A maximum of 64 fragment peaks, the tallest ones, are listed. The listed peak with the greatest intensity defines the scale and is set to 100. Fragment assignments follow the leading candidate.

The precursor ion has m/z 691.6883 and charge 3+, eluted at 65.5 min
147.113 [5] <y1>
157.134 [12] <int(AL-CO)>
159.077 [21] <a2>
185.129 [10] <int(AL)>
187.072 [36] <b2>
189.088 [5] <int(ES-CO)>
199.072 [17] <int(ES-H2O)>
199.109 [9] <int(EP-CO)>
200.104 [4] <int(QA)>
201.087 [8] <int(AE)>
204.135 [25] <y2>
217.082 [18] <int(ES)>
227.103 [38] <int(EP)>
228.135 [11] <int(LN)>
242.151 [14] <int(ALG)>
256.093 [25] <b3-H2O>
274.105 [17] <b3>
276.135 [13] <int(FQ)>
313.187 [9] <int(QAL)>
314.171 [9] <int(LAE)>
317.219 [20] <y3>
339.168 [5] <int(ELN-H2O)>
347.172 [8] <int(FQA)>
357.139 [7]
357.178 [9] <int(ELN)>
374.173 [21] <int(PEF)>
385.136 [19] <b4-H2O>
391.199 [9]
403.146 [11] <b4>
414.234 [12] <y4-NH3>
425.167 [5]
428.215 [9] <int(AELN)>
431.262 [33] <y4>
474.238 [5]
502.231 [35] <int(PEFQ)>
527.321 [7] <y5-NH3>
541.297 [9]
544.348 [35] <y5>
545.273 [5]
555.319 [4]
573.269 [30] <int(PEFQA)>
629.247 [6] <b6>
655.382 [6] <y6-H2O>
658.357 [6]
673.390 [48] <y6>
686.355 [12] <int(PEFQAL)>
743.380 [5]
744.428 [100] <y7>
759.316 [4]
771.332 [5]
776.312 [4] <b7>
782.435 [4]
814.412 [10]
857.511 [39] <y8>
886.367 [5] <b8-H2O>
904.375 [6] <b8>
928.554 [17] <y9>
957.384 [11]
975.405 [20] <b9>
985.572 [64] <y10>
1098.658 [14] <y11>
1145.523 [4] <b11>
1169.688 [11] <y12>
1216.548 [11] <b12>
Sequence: GESEPEFQALGALAELNLGK
ID confidence: 0.99
Error: +0.2 ppm | Matched intensity: 91% | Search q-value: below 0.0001 | Protein: Coatomer subunit epsilon (FUG_LOCUS35120, A0A2H3FFK5)

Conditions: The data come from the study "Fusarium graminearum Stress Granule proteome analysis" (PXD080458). The sample comes from Fusarium graminearum. Sample conditions: extract: stress granule-enriched fraction. The digesting enzyme was trypsin. Spectra from Q Exactive.